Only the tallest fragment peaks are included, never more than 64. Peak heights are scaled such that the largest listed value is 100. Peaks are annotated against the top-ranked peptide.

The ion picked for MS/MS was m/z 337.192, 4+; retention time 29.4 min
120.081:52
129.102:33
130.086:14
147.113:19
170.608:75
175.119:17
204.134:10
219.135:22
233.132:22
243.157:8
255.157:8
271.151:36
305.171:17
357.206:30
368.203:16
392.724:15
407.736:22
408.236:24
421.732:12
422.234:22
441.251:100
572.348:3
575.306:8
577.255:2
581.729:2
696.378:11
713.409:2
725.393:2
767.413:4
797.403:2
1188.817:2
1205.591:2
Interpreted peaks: y1 at 175.119, b5²⁺ at 233.132, a3 at 243.157, b3 at 271.151, y6²⁺ at 357.206, b4 at 368.203, y7²⁺ at 392.724, int. RGPP at 408.236, y8²⁺ at 441.251, y6-NH3 at 696.378, y6 at 713.409, y7-NH3 at 767.413
Top candidate: GRGPPPAPRPTSR
Estimated confidence: very high, 99%
Chemical formula: C57H96N22O16
Theoretical neutral mass: 1344.7375 Da
Explained intensity: 46%
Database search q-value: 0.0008
Source protein: RNA-binding protein FXR2 (FXR2, P51116)
Protein positions: 489-501
Protein's organism: Homo sapiens
Precursor neutral mass: 1344.739 Da
Order taken from the database: G1-G3, P8-S12

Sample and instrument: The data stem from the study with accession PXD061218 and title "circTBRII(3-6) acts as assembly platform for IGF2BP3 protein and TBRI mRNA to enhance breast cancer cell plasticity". Sample: Homo sapiens. Sample conditions: strain: MDA-MB-231; material: cell lysate; extract: RNA pull-down with biotinylated antisense probe, on-bead tryptic digest. The digestion used trypsin. Spectra were recorded on Orbitrap Exploris 480 using HCD fragmentation.